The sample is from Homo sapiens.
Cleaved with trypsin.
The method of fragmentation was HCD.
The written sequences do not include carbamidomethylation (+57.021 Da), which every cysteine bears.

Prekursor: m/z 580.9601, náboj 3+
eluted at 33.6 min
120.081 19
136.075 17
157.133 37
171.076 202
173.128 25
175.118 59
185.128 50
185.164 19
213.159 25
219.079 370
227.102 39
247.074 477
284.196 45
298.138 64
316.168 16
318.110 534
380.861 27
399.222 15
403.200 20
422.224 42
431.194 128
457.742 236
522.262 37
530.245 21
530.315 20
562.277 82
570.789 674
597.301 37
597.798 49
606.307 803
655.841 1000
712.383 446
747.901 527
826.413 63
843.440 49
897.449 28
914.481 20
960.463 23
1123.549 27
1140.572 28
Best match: DMALVAPEAPSEQARR (almost certain)
Mods: none; Formula: C72H121N23O25S; Explained intensity: 95%; Backbone bonds with an ion: 10 of 15; Protein: Ubiquitin carboxyl-terminal hydrolase MINDY-3 (MINDY3, Q9H8M7); Protein positions: 295-310; Species: Homo sapiens; Observed mass: 1739.858 Da; Order taken from the database: D1-M2, P10-E12, Q13-R15
Marked peaks:
655.841: y12++
606.307: y11++
570.789: y10++
318.110: b3
747.901: y14++
247.074: b2
712.383: y13++
219.079: a2
457.742: y8++
431.194: b4
562.277: y10-NH3++
298.138: int(APE)
826.413: y7-NH3
175.118: y1
185.128: int(AL)
843.440: y7
597.798: y11-NH3++
284.196: int(ALV)
422.224: y7++
227.102: int(PE)
157.133: int(AL-CO)
597.301: y11-H2O++
522.262: y9++
1140.572: y10
897.449: y8-NH3
1123.549: y10-NH3
213.159: int(LV)
914.481: y8
530.315: y4
403.200: a4
185.164: int(LV-CO)
316.168: int(MAL)